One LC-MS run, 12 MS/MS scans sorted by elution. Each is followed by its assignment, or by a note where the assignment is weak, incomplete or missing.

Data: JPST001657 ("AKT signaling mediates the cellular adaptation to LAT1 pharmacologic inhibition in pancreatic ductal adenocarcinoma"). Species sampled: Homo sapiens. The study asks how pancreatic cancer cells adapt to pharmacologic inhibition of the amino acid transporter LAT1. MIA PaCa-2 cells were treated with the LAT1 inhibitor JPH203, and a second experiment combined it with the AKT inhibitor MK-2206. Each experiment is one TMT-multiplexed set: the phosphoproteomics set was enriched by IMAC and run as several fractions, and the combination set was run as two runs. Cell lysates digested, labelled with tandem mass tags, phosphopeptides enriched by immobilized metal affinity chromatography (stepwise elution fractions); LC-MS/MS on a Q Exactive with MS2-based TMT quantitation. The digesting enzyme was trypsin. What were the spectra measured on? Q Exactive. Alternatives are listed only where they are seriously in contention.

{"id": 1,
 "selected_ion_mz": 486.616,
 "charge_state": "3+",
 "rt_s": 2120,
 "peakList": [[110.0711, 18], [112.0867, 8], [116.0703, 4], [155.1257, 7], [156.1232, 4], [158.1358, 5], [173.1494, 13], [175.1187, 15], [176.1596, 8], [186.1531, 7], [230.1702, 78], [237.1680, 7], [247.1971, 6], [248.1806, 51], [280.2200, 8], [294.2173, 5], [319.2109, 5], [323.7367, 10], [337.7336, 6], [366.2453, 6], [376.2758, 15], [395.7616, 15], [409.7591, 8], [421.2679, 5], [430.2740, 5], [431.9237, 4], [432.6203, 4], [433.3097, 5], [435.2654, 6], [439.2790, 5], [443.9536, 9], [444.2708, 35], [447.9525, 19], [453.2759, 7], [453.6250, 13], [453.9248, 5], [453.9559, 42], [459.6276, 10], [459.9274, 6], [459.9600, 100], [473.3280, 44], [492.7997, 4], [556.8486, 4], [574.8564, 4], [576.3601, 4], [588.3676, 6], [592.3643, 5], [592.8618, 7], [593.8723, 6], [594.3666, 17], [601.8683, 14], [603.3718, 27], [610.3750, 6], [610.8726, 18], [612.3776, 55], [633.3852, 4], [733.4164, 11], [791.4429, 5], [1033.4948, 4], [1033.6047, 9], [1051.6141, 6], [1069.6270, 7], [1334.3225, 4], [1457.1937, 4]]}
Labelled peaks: tag ion (230.1702), y2²⁺ (237.1680), b1²⁺ (294.2173), b2²⁺ (337.7336), b3²⁺ (366.2453), y1 (376.2758), b4²⁺ (409.7591), b5-H3PO4²⁺ (444.2708), precursor-H3PO4³⁺ (453.9559), y2 (473.3280), b6-H3PO4²⁺ (492.7997)
First choice: [TMT6plex]-K[TMT6plex]SGSS[Phospho]PK[TMT6plex] (very high)
Formula: C52[13C]12H112N12[15N]3O20P
Matched intensity: 29%
Protein match: Bcl-2-associated transcription factor 1 (BCLAF1, Q9NYF8)

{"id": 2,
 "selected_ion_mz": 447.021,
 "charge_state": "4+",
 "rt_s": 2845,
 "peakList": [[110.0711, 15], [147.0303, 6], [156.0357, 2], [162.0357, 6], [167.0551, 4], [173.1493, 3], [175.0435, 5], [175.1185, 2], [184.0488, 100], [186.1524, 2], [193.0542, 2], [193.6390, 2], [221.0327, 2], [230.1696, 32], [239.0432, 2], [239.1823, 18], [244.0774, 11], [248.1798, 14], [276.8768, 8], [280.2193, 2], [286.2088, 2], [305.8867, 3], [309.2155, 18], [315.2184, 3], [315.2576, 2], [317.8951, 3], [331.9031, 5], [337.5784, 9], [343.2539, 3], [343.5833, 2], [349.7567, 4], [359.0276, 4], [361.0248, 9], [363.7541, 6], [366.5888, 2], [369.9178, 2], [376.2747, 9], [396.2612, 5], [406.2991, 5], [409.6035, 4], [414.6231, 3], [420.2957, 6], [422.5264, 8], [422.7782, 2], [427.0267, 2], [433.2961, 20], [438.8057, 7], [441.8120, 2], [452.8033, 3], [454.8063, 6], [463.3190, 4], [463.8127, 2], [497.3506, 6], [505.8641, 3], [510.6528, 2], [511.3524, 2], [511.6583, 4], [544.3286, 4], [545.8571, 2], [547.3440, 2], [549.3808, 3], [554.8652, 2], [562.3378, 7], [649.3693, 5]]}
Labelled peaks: b1²⁺ (193.6390), tag ion (230.1696), b3³⁺ (286.2088), b2-NH3²⁺ (363.7541), y1 (376.2747), b3-NH3²⁺ (420.2957), precursor-H3PO4⁴⁺ (422.5264), precursor-H3PO4⁴⁺ iso1 (422.7782), y2 (433.2961), b4-H3PO4²⁺ (463.3190), y3-H2O (544.3286), y3 (562.3378), y4 (649.3693)
First choice: [TMT6plex]-RK[TMT6plex]LS[Phospho]LSEGK[TMT6plex] (very high)
Formula: C67[13C]12H141N17[15N]3O23P
Matched intensity: 24%
Protein match: Cytokine-like nuclear factor N-PAC (GLYR1, Q49A26)

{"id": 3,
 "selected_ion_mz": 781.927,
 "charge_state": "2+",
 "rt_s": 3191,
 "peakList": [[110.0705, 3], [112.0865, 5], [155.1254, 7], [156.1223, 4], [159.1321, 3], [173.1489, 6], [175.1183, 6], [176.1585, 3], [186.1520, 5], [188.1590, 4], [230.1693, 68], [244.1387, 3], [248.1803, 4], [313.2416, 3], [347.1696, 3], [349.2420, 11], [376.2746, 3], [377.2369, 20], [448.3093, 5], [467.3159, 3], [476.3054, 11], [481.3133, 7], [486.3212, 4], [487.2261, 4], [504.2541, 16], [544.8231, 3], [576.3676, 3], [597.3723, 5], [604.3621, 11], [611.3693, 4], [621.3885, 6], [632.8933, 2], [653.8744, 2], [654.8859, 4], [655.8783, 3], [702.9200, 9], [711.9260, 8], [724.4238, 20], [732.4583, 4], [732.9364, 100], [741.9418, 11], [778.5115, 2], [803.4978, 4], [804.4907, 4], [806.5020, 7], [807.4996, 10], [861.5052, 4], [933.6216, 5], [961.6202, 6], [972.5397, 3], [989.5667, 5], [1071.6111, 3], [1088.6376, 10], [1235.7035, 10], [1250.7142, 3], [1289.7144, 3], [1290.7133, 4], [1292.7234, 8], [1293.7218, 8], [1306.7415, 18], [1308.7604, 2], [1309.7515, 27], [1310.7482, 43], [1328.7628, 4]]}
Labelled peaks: R-NH3 immonium (112.0865), y1 (175.1183), tag ion (230.1693), y2-H3PO4 (244.1387), a1 (349.2420), b1 (377.2369), a2 (448.3093), b2 (476.3054), b4²⁺ (481.3133), y4-H3PO4 (504.2541), y7-H3PO4²⁺ (544.8231), a3 (576.3676), b3 (604.3621), b6²⁺ (611.3693), precursor-H3PO4²⁺ (732.9364), y5-H3PO4 (861.5052), a4 (933.6216), b4 (961.6202), y6-H3PO4 (989.5667), y7-H3PO4 (1088.6376)
First choice: [TMT6plex]-FVQK[TMT6plex]PYS[Phospho]R (very high)
Formula: C64[13C]8H114N15[15N]2O19P
Matched intensity: 50%
Protein match: Ceramide transfer protein (CERT1, Q9Y5P4)

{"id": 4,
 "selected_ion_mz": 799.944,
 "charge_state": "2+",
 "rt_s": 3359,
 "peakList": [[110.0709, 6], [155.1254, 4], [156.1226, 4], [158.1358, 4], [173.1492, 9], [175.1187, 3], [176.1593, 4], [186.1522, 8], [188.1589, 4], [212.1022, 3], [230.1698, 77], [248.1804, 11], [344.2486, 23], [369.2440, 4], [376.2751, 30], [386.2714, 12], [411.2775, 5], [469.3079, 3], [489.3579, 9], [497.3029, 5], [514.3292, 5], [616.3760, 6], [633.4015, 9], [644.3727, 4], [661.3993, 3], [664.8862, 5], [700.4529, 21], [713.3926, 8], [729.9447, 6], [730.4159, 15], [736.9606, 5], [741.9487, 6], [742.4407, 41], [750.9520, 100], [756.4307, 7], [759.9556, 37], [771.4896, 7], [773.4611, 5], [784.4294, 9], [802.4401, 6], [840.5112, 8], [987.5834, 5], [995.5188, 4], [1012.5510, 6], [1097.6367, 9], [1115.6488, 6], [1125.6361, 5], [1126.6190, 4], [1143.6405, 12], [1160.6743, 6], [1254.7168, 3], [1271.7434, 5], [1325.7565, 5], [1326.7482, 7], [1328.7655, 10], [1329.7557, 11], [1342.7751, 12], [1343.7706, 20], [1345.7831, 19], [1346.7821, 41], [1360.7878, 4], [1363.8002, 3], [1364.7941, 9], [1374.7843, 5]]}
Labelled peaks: tag ion (230.1698), y1 (376.2751), b1 (386.2714), y2 (489.3579), b2-NH3 (497.3029), b2 (514.3292), a3 (633.4015), b3-NH3 (644.3727), b3 (661.3993), y4 (700.4529), b4-H3PO4 (730.4159), precursor-H3PO4²⁺ (750.9520), y5 (771.4896), y6-H3PO4 (840.5112), y7-H3PO4 (987.5834), b7-H3PO4 (1012.5510), y8-H3PO4 (1115.6488), b8-H3PO4 (1125.6361)
First choice: [TMT6plex]-RQFS[Phospho]APNLK[TMT6plex] (very high)
Formula: C63[13C]8H118N17[15N]2O20P
Matched intensity: 44%
Protein match: Isoform 3 of Kinesin-like protein KIF1B (KIF1B, O60333-3)

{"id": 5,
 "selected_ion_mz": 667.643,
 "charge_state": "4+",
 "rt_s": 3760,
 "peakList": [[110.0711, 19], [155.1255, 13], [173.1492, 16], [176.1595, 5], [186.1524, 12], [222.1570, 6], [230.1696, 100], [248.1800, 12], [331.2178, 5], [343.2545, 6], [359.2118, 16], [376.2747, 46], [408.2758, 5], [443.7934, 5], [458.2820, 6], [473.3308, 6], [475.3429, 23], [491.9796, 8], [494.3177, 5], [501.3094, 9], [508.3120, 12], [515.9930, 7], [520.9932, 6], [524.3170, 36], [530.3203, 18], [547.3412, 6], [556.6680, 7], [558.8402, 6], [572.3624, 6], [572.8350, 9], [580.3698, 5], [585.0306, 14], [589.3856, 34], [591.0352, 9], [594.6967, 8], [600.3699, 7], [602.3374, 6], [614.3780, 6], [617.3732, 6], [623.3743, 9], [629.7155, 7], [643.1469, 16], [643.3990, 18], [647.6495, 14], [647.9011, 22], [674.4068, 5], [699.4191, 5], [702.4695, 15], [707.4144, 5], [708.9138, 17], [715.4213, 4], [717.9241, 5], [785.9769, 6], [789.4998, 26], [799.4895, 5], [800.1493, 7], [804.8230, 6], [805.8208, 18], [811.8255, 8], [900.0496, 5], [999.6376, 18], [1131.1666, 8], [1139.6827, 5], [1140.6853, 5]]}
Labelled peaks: tag ion (230.1696), a1 (331.2178), b1 (359.2118), y1 (376.2747), b3²⁺ (408.2758), b4²⁺ (443.7934), b2 (458.2820), y2 (475.3429), b7³⁺ (501.3094), b5²⁺ (508.3120), y3-NH3 (572.3624), b6²⁺ (572.8350), y3 (589.3856), precursor-H3PO4⁴⁺ (643.1469), precursor-H3PO4⁴⁺ iso1 (643.3990), y4 (702.4695), b8-H3PO4²⁺ (785.9769), y5 (789.4998), y7 (999.6376)
First choice: [TMT6plex]-EVK[TMT6plex]AEEK[TMT6plex]S[Phospho]PISINVK[TMT6plex] (very high)
Formula: C105[13C]16H208N23[15N]4O36P
Matched intensity: 47%
Protein match: Cyclin-L1 (CCNL1, Q9UK58)

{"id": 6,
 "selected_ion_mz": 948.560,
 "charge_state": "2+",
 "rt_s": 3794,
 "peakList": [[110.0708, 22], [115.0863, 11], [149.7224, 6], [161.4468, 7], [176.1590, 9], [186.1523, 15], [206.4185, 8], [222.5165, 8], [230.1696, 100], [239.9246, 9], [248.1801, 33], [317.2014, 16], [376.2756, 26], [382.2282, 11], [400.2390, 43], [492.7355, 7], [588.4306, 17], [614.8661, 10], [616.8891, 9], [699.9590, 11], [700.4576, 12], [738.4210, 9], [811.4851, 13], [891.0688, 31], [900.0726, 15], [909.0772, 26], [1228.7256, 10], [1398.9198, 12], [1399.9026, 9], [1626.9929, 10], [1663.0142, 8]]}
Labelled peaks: tag ion (230.1696), b1 (317.2014), y1 (376.2756), b2-H3PO4 (400.2390), y3 (588.4306), y8²⁺ (699.9590), y8²⁺ iso1 (700.4576), internal PQK[TMT6plex]LD (811.4851), y8 (1398.9198)
First choice: [TMT6plex]-ST[Phospho]PQK[TMT6plex]LDVIK[TMT6plex] (high)
Formula: C74[13C]12H150N16[15N]3O25P
Matched intensity: 47%
Protein match: Serine/threonine-protein kinase Nek9 (NEK9, Q8TD19)

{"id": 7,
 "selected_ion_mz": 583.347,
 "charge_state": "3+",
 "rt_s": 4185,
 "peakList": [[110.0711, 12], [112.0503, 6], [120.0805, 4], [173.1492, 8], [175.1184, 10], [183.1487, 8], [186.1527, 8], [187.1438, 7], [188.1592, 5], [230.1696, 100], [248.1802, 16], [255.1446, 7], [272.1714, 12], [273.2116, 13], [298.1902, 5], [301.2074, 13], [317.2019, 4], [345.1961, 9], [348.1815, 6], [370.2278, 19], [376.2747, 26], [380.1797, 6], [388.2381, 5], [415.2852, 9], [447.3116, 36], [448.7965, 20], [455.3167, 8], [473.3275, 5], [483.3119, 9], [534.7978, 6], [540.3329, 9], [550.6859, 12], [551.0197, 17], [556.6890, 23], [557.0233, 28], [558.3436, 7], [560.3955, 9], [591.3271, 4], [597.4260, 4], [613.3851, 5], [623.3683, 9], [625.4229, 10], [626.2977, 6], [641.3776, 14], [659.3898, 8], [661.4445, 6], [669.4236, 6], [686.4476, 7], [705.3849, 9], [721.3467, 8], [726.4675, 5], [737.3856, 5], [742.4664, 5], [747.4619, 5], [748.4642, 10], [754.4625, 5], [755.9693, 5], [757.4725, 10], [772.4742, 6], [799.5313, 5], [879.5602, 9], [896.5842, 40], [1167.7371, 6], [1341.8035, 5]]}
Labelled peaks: y1 (175.1184), tag ion (230.1696), y2-NH3 (255.1446), y2 (272.1714), a1 (273.2116), b1 (301.2074), b2-H3PO4 (370.2278), y6²⁺ (448.7965), b3-H3PO4 (483.3119), b4-H3PO4 (540.3329), precursor-H3PO4³⁺ (550.6859), precursor-H3PO4³⁺ iso1 (551.0197), internal PLGK[TMT6plex] (625.4229), b5-H3PO4 (641.3776), y4-NH3 (669.4236), y4 (686.4476), b5-H2O (721.3467), b6-H3PO4 (754.4625), y5 (799.5313), y6-NH3 (879.5602), y6 (896.5842), y9 (1167.7371)
First choice: [TMT6plex]-AS[Phospho]LGTLPLGK[TMT6plex]PR (high); or [TMT6plex]-ASLGT[Phospho]LPLGK[TMT6plex]PR (very low)
Formula: C70[13C]8H137N18[15N]2O22P
Matched intensity: 48%
Protein match: Triple functional domain protein (TRIO, O75962)

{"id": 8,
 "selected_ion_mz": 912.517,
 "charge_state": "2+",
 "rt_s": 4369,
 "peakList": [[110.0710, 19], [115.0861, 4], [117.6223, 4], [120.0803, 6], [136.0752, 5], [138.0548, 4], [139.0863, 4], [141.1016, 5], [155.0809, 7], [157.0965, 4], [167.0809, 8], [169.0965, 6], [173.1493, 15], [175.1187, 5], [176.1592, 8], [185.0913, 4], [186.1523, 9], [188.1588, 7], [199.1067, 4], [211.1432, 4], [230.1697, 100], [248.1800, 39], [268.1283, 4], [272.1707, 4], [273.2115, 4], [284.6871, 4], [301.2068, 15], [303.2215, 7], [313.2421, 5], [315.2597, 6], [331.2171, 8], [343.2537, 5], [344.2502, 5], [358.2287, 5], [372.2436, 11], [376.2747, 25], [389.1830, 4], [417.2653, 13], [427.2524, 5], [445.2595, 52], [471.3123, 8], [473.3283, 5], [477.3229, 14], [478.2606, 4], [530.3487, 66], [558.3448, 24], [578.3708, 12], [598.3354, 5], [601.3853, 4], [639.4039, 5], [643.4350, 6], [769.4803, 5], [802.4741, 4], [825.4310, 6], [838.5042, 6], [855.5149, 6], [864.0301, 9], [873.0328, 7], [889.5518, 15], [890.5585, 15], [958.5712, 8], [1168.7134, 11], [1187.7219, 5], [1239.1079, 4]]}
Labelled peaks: tag ion (230.1697), a1 (303.2215), b1 (331.2171), y1 (376.2747), a2 (417.2653), b2-H2O (427.2524), b2 (445.2595), y2 (477.3229), a3 (530.3487), b3 (558.3448), y3 (578.3708), y6 (889.5518), y6 iso1 (890.5585), y7-H3PO4 (958.5712), y9-H3PO4 (1168.7134)
First choice: [TMT6plex]-TNIPLS[Phospho]PTLTTK[TMT6plex] (high)
Formula: C73[13C]8H141N16[15N]2O26P
Matched intensity: 53%
Protein match: Methyl-CpG-binding domain protein 5 (MBD5, Q9P267)

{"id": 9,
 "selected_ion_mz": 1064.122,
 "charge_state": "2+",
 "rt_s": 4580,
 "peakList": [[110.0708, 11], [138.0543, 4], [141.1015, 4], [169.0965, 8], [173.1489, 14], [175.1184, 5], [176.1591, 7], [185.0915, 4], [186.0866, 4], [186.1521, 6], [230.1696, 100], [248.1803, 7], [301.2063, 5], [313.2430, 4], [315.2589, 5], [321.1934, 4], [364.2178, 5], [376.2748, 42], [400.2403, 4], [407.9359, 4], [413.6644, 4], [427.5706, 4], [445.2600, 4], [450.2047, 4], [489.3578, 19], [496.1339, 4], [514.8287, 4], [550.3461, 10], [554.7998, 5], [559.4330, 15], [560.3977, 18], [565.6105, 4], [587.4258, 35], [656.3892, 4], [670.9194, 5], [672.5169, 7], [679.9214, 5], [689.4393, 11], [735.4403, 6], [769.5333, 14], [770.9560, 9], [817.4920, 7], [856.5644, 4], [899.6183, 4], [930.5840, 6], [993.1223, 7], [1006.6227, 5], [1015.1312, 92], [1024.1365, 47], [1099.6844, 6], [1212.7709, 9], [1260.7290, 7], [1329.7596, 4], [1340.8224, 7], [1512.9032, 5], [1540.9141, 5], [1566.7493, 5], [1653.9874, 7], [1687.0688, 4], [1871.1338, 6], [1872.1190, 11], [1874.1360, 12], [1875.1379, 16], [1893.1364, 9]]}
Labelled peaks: tag ion (230.1696), y1 (376.2748), y2 (489.3578), b6-H3PO4²⁺ (514.8287), b7-H3PO4²⁺ (550.3461), a1 (559.4330), y3 (560.3977), b1 (587.4258), b9-H3PO4²⁺ (670.9194), a2 (672.5169), y4 (689.4393), b10-H3PO4²⁺ (735.4403), b3-H3PO4 (769.5333), b11-H3PO4²⁺ (770.9560), y5 (817.4920), y6 (930.5840), precursor-H3PO4²⁺ (1015.1312), b7-H3PO4 (1099.6844), b8-H3PO4 (1212.7709), y10 (1260.7290), y11-H3PO4 (1329.7596), b9-H3PO4 (1340.8224), b11-H3PO4 (1540.9141), b12-H3PO4 (1653.9874)
First choice: [TMT6plex]-K[TMT6plex]IS[Phospho]GTTALQEALK[TMT6plex] (high)
Formula: C83[13C]12H167N19[15N]3O29P
Matched intensity: 61%

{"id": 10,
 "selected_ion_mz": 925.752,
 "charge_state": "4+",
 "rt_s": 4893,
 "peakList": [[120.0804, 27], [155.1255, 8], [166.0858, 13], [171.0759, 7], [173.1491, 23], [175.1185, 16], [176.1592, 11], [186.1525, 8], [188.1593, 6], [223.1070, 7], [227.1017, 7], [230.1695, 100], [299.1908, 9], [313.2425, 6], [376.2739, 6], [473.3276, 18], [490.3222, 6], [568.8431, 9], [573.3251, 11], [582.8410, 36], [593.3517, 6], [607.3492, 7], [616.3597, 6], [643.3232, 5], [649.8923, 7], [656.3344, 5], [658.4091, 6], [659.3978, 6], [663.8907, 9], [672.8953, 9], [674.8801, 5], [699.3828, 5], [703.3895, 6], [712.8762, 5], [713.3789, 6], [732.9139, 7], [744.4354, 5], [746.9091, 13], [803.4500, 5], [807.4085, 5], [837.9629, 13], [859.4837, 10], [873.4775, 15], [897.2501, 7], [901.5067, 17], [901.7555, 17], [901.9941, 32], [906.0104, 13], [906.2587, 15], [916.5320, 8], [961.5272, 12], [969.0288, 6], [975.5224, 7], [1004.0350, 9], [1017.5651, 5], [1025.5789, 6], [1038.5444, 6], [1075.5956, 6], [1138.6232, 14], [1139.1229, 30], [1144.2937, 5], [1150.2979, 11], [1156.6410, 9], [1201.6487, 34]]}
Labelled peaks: F immonium (120.0804), y1 (175.1185), tag ion (230.1695), b7-H3PO4²⁺ (607.3492), b4-H3PO4 (643.3232), b7²⁺ (656.3344), b8-H3PO4²⁺ (663.8907), b8²⁺ (712.8762), b8²⁺ iso1 (713.3789), y7 (744.4354), y17²⁺ (969.0288), y10 (1017.5651), y18²⁺ (1025.5789), y20²⁺ (1138.6232), y20²⁺ iso1 (1139.1229), y12 (1201.6487)
First choice: [TMT6plex]-S[Phospho]TENVNK[TMT6plex]LPELSSFGK[TMT6plex]PSSSVQGTGLIR (moderate); or [TMT6plex]-ST[Phospho]ENVNK[TMT6plex]LPELSSFGK[TMT6plex]PSSSVQGTGLIR (very low)
Protein match: Rho GTPase-activating protein 12 (ARHGAP12, Q8IWW6)

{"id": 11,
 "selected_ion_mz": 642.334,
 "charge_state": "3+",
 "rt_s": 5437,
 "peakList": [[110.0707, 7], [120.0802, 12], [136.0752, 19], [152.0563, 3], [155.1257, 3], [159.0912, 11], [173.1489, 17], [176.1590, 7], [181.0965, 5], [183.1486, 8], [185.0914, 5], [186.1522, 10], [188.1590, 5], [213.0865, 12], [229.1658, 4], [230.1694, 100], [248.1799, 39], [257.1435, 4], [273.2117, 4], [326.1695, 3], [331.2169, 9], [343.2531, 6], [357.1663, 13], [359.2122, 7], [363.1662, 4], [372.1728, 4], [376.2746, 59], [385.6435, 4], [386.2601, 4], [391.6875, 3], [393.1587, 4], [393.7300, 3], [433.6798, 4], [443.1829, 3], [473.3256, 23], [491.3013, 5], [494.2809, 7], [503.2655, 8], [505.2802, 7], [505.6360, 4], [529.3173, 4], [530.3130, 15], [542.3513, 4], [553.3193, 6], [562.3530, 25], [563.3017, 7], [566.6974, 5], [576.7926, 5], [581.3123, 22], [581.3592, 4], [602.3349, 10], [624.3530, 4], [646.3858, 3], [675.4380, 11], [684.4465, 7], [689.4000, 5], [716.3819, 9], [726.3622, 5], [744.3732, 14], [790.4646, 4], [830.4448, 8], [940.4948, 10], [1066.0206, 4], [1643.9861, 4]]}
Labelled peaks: Y immonium (136.0752), W immonium (159.0912), tag ion (230.1694), internal PDL (326.1695), b1 (331.2169), y1 (376.2746), b2 (494.2809), a3 (553.3193), y2 (562.3530), b3-H2O (563.3017), b3 (581.3123), y3 (675.4380), a4 (716.3819), b4-H2O (726.3622), b4 (744.3732), y4 (790.4646), b6-H3PO4 (940.4948)
First choice: [TMT6plex]-TYSYLT[Phospho]PDLWK[TMT6plex] (very high)
Formula: C83[13C]8H136N15[15N]2O26P
Matched intensity: 49%
Protein match: Small ribosomal subunit protein uS5 (RPS2, P15880)

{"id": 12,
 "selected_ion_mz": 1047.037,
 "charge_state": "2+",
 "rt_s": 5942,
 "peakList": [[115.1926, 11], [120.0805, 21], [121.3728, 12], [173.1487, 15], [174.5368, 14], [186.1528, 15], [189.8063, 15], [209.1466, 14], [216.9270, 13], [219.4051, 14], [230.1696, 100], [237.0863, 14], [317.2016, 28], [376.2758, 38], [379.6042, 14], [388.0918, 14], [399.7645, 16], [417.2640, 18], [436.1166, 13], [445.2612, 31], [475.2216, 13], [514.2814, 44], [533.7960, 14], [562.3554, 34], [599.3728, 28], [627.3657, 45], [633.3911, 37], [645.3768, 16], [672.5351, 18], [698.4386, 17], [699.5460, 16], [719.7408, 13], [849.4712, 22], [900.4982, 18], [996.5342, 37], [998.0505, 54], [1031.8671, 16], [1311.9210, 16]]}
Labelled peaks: F immonium (120.0805), tag ion (230.1696), b1 (317.2016), y1 (376.2758), a2 (417.2640), b2 (445.2612), b3-H3PO4 (514.2814), y2 (562.3554), b4-H3PO4 (627.3657), y3 (633.3911), y5 (849.4712), b7-H3PO4 (900.4982), y6 (996.5342), precursor-H3PO4²⁺ (998.0505)
First choice: [TMT6plex]-SQS[Phospho]IVSSVFSEAWK[TMT6plex] (low); or [TMT6plex]-SQSIVS[Phospho]SVFSEAWK[TMT6plex] (very low); or [TMT6plex]-SQSIVSS[Phospho]VFSEAWK[TMT6plex] (very low)
Protein match: Ras-associated and pleckstrin homology domains-containing protein 1 (RAPH1, Q70E73)